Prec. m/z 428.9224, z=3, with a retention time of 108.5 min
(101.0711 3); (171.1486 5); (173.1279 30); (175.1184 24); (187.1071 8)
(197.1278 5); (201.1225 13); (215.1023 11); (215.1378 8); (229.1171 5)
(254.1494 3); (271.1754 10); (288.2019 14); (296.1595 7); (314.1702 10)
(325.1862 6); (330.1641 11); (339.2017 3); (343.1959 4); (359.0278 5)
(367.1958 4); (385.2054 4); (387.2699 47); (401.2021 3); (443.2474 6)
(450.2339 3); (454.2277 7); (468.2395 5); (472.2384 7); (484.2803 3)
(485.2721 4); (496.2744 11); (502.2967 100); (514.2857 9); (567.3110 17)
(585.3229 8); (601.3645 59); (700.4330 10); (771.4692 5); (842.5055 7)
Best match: TVQ(deam)IAAVVDVIR
P(correct): 99%
Other possibilities: none close
Mods: deamidation on Q3; Calculated mass: 1283.7449 Da; Share of listed intensity explained: 84%; Bond coverage: 10 of 11; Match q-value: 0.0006
Peaks accounted for: 173.1279: a2, 175.1184: y1, 187.1071: VD-CO internal, 201.1225: b2, 215.1023: VD internal, 229.1171: VQ(deam) internal, 271.1754: y2-NH3, 288.2019: y2, 314.1702: Q(deam)IA internal, 330.1641: b3, 385.2054: Q(deam)IAA internal, 387.2699: y3, 443.2474: b4, 485.2721: y4-NH3, 496.2744: b5-H2O, 502.2967: y4, 514.2857: b5, 567.3110: b6-H2O, 585.3229: b6, 601.3645: y5, 700.4330: y6, 771.4692: y7, 842.5055: y8

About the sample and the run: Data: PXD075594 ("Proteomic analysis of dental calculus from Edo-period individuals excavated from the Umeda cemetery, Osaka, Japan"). Sample origin: Homo sapiens. Recorded for this sample: material: dental calculus (archaeological). The sample was digested using trypsin. MS/MS on Q Exactive Plus, fragmentation by HCD.